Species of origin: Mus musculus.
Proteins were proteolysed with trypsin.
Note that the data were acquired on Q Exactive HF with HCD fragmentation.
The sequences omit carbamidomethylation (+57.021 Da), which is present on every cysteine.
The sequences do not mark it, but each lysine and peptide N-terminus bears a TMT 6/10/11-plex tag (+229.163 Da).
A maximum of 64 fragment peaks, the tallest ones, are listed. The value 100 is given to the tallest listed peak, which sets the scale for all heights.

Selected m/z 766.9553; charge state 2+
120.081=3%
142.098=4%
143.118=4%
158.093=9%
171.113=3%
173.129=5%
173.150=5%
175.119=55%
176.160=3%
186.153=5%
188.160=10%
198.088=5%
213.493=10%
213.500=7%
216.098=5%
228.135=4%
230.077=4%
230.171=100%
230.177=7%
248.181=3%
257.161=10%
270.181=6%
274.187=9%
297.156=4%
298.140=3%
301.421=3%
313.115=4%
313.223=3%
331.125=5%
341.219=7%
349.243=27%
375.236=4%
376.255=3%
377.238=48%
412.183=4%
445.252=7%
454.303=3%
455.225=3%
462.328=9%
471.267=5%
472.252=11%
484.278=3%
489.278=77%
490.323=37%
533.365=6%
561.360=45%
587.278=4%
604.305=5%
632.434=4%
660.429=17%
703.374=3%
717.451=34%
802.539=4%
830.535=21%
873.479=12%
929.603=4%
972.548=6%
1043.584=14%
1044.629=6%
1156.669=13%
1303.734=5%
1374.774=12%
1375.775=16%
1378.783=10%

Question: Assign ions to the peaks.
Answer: 230.171: cleaved tag, 489.278: y4, 175.119: y1, 377.238: b1, 561.360: b3, 490.323: b2, 717.451: b5, 349.243: a1, 830.535: b6, 660.429: b4, 1043.584: y10, 1156.669: y11, 873.479: y8, 472.252: y4-NH3, 257.161: y2-NH3, 158.093: y1-NH3, 462.328: a2, 274.187: y2, 341.219: int. LAVG, 972.548: y9, 1044.629: b8, 270.181: int. VGL, 533.365: a3, 604.305: y5, 216.098: int. NT, 198.088: int. NT-H2O, 331.125: int. DNT, 471.267: y4-H2O, 802.539: a6, 313.115: int. DNT-H2O, 230.077: int. DN, 929.603: b7, 143.118: int. AV-CO, 587.278: y5-NH3, 632.434: a4, 375.236: y3, 228.135: int. AVG, 703.374: y6, 120.081: imm(F), 171.113: int. AV

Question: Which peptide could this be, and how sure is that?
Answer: FLAVGLVDNTVR (secure)

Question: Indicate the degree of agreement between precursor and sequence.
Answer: Calculated m/z: 766.9535; error: +2.3 ppm.

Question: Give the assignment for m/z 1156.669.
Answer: For m/z 1156.669, the assignment is y11: the last 11 residues (LAVGLVDNTVR), charge 1+.

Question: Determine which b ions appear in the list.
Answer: b1, b2, b3, b4, b5, b6, b7 and b8.